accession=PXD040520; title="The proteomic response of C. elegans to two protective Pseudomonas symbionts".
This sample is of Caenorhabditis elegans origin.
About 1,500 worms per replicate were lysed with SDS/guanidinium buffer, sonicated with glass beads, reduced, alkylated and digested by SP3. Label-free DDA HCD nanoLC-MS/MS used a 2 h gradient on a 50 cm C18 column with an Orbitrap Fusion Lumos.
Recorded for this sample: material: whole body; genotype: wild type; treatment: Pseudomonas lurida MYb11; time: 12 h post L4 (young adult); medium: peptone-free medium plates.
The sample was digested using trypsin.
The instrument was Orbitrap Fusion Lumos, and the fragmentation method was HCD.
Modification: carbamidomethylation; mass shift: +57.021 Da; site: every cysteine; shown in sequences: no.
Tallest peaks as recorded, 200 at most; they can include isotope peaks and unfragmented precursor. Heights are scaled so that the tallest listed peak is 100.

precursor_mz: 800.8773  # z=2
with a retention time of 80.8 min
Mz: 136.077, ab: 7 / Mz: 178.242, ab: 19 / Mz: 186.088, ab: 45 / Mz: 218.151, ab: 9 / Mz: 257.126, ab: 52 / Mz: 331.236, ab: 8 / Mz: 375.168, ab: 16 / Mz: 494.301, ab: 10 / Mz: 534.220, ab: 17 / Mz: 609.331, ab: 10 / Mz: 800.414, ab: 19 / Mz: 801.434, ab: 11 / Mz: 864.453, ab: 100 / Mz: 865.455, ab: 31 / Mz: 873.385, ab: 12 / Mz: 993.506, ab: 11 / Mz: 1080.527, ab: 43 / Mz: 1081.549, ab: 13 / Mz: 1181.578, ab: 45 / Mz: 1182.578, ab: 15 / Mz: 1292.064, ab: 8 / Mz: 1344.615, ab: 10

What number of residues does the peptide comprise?
Length: 15 residues.

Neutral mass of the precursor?
Result 1599.740 Da; calc: (m/z − 1.00728) × 2.

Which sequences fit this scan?
ANAYTSEPSADYLAK, 0.99

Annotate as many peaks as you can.
218.151 [y2], 331.236 [y3], 494.301 [y4], 609.331 [y5], 864.453 [y8], 1080.527 [y10], 1181.578 [y11], 186.088 [b2], 257.126 [b3], 534.220 [PSADY internal], 136.077 [imm(Y)], 865.455 [y8 iso1], 1182.578 [y11 iso1]

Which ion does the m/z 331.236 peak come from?
The ion observed at m/z 331.236 is y3. It represents the last 3 residues (LAK), charge 1+.

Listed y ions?
y2, y3, y4, y5, y8, y10 and y11.

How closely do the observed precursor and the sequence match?
The error is -1.0 ppm relative to the theoretical m/z of 800.8781.